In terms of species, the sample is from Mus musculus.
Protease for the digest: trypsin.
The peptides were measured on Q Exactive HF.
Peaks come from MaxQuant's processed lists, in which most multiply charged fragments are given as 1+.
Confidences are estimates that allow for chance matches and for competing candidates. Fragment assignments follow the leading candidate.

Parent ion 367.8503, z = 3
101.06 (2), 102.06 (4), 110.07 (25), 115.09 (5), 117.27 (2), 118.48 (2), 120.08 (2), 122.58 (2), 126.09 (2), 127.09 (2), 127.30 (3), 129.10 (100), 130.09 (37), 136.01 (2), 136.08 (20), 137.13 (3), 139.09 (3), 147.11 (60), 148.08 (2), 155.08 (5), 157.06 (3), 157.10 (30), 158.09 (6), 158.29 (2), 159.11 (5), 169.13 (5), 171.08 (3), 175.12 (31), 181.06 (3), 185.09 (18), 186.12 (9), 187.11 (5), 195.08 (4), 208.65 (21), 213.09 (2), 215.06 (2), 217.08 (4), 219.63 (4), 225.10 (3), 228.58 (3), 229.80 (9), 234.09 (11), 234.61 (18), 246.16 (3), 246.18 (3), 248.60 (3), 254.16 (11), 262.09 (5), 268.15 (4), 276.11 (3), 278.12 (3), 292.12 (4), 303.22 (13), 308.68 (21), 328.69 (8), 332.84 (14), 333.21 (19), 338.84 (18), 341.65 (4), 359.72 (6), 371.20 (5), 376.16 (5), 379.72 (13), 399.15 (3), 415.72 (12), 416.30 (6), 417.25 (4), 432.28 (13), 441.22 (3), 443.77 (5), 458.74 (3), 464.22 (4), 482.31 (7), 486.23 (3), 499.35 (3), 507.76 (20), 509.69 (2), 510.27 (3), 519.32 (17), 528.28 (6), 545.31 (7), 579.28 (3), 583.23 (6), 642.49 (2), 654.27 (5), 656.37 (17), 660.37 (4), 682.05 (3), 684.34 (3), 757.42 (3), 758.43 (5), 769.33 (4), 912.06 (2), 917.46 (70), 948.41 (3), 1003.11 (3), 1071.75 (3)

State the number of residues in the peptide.
Its length is 10 residues.

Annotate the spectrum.
147.11 → y1 +K
246.18 → y2 +V
333.21 → y3 +S
432.28 → y4 +V
519.32 → y5 +S
656.37 → y6 +H
328.69 → y6^2+
415.72 → y7^2+ +C[+71.0371]
917.46 → y8 +S
507.76 → y9^2+ +P
338.84 → y9^3+
185.09 → b2 +SP
583.23 → b5 +SC[+71.0371]H
292.12 → b5^2+
769.33 → b7 +SV
129.10 → y1-H2O
130.09 → y1-NH3
376.16 → b7-H2O^2+
157.10 → a2
159.11 → SV-CO internal
187.11 → SV internal
225.10 → HS internal
234.09 → SC[+71.0371]-CO internal
262.09 → SC[+71.0371] internal
399.15 → SC[+71.0371]H internal
110.07 → imm(H)

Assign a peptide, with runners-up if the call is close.
SPSC[+71.0371]HSVSVK
Probability correct: 90%
Other possibilities: n/a